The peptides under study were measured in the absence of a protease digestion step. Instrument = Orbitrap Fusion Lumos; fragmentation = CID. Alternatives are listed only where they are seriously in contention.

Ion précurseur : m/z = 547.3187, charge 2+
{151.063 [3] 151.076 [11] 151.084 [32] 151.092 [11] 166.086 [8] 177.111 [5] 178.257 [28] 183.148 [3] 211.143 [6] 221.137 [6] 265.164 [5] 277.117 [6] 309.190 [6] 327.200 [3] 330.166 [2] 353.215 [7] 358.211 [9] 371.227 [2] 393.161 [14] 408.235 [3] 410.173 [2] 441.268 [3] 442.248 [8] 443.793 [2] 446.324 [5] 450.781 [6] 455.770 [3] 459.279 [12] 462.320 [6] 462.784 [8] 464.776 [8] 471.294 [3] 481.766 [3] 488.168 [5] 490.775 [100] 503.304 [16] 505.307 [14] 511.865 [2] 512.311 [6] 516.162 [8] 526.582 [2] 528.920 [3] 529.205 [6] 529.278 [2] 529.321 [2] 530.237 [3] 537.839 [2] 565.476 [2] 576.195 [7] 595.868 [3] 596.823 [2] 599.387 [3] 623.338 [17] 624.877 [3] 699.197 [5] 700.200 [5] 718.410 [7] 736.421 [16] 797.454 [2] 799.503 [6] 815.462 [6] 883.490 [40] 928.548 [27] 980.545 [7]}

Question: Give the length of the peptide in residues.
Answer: 9 amino acid residues.

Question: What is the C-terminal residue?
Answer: Phenylalanine (F)

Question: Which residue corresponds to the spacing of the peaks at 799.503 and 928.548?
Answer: The gap comes to 129.045. The residue that fits is glutamate (E), residue mass 129.043.

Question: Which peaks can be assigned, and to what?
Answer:
* 166.086 = y(1) +F
* 623.338 = y(5)
* 736.421 = y(6) +L
* 883.490 = y(7) +F
* 442.248 = y(7)^2+
* 980.545 = y(8) +P
* 490.775 = y(8)^2+
* 211.143 = b(2) +LP
* 358.211 = b(3) +F
* 471.294 = b(4) +L
* 599.387 = b(5) +K
* 799.503 = b(7) +SL
* 928.548 = b(8) +E
* 464.776 = b(8)^2+
* 277.117 = y(2)-H2O
* 718.410 = y(6)-H2O
* 481.766 = y(8)-H2O^2+
* 455.770 = b(8)-H2O^2+
* 183.148 = a(2)
* 330.166 = int. SLE

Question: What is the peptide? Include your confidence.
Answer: LPFLKSLEF, secure, 99%

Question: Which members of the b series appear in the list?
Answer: b2, b3, b4, b5, b7 and b8.

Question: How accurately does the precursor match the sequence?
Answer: With a calculated m/z of 547.3182, the error comes to +0.8 ppm.